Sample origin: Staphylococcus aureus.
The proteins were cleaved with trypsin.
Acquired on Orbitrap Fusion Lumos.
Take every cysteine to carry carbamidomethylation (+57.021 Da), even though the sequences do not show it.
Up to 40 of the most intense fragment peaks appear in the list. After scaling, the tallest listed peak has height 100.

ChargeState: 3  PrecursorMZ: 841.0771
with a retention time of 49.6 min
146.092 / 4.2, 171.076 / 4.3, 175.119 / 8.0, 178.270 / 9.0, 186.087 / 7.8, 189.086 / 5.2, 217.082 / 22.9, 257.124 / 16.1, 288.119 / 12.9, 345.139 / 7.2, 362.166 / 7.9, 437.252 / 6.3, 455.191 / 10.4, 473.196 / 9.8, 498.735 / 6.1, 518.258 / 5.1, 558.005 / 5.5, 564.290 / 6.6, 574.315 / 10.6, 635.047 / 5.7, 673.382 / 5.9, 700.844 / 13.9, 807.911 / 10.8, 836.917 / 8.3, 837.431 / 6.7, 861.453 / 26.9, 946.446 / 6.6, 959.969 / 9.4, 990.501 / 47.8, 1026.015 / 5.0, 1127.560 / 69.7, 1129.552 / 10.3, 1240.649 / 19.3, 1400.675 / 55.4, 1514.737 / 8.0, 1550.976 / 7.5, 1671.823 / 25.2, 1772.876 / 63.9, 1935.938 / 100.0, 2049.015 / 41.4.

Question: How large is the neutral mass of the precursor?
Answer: The value is 2520.209 Da, the product of (m/z − 1.00728) and 3.

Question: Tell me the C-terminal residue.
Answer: R (arginine).

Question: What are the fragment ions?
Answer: 175.119 y1+, 437.252 y3+, 574.315 y4+, 673.382 y5+, 861.453 y7+, 990.501 y8+, 1127.560 y9+, 564.290 y9++, 1240.649 y10+, 1400.675 y11+, 700.844 y11++, 807.911 y13++, 1671.823 y14+, 1772.876 y15+, 1935.938 y16+, 2049.015 y17+, 217.082 b2+, 288.119 b3+, 345.139 b4+, 473.196 b5+, 959.969 y16-NH3++, 455.191 b5-H2O+, 189.086 a2+, 186.087 int GQ, 257.124 int AGQ

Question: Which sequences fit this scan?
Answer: TDAGQIYTGTICLHETSVHVYR
P(correct): 0.99

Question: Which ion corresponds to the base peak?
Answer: The peak at m/z 1935.938 comes from y16+, that is, the last 16 residues (YTGTICLHETSVHVYR), charge 1+.

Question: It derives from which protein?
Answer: M42 family peptidase (D7S40_02525, A0A641ACM8), residues 104 to 125; number of other genes with the same peptide: 6.

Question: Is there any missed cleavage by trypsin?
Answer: No missed cleavages.

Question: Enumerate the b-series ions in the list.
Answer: b2, b3, b4 and b5.